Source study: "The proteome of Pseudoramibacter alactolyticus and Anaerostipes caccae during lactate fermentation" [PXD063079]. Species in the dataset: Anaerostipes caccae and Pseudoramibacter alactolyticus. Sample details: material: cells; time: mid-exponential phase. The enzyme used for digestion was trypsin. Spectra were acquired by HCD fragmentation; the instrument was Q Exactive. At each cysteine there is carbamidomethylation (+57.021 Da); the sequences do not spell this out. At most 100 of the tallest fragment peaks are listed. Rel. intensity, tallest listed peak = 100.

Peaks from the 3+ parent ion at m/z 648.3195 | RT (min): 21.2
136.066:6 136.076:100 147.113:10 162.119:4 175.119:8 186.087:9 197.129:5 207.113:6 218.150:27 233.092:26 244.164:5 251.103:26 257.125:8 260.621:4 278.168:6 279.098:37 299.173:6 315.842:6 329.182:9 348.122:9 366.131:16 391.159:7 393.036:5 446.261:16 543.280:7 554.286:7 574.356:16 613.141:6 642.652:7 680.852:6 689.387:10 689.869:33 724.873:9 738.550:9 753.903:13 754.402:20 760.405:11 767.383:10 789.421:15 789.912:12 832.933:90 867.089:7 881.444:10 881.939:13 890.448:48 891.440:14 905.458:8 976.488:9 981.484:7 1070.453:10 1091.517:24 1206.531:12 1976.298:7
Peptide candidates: {"YDSAQGRYELADKVEAK": "90%"}
Mods: none
Chemical formula: C84H131N23O30
Calculated monoisotopic mass: 1941.9432 Da
Precursor mass error: -3.4 ppm
Matched intensity: 68%
Taxon: Pseudoramibacter alactolyticus
Observed mass: 1941.937 Da
Fragment annotation: imm Y 136.076, y(1)+ 147.113, internal-QG 186.087, y(2)+ 218.150, a(2)+ 251.103, internal-AQG 257.125, b(2)+ 279.098, y(3)-H2O+ 329.182, b(3)-H2O+ 348.122, b(3)+ 366.131, y(4)+ 446.261, y(5)+ 574.356, p-NH3+++ 642.652, y(6)+ 689.387, y(12)++ 689.869, y(13)++ 753.903, y(13)++ 13C 754.402, y(14)++ 789.421, y(15)++ 832.933, y(16)-H2O++ 881.444, y(16)-NH3++ 881.939, y(16)++ 890.448, b(9)+ 1070.453